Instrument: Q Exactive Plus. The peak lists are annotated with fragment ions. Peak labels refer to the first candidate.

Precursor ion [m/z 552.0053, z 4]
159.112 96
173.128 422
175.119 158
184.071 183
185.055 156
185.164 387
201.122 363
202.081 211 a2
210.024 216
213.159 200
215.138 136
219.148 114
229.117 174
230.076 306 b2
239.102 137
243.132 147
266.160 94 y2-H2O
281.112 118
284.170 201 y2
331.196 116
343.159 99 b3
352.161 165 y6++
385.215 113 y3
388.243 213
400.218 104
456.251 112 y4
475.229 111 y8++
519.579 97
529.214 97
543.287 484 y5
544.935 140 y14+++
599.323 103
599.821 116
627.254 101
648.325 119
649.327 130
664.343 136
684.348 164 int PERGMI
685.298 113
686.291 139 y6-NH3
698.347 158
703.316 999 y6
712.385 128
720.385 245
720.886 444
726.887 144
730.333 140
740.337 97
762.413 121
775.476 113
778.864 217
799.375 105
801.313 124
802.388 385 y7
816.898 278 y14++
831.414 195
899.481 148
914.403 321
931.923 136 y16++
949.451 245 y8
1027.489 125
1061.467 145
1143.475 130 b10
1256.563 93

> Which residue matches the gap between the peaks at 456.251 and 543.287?
A difference of 87.036 is observed; it matches serine (S), residue mass 87.032.

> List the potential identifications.
NDLDDPERGMIFVC(cam)SATHK
Confidence: near certain